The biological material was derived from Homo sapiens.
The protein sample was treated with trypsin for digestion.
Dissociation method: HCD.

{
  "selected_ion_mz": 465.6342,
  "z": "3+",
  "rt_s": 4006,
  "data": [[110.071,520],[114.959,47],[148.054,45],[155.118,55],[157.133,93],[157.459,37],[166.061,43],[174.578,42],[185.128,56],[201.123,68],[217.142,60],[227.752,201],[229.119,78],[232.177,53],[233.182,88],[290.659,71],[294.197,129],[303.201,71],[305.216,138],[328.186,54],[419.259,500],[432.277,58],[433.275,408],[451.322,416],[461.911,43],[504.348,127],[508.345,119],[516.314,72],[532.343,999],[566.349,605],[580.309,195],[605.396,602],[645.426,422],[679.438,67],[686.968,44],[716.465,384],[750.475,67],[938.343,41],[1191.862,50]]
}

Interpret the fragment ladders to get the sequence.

The neutral mass of the precursor (m/z 465.6342, 3+) is 1393.881 Da.

Reading the y ions from the C-terminus, with water plus a proton (19.018) as the start:
y1 451.322: +432.304 = K(+304.21)
y2 566.349: +115.027 = D
y3 679.438: +113.089 = L/I
y4 750.475: +71.037 = A
Interval from the last y ion to the full peptide (MH+): 644.41 = residues left unassigned

The b-ion series, read from the N-terminus, with a start of 1.007 (one proton):
b1 419.259: +418.252 = N with the terminal +304.21
b2 532.343: +113.084 = L/I
b3 645.426: +113.083 = L/I
b4 716.465: +71.039 = A
Remainder from the last b ion to MH+ minus water: 660.41 = residues left unassigned

Result: [TMTpro]-NLLALDK[TMTpro], 1393.879 Da (calculated). The ladders do not distinguish L from I.

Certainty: 99%
Annotated peaks:
451.322,y1
566.349,y2
679.438,y3
750.475,y4
432.277,y5++
419.259,b1
532.343,b2
645.426,b3
716.465,b4
504.348,a2
157.133,internal LA-CO
185.128,internal LA
201.123,internal LD-CO
229.119,internal LD
305.216,whole tag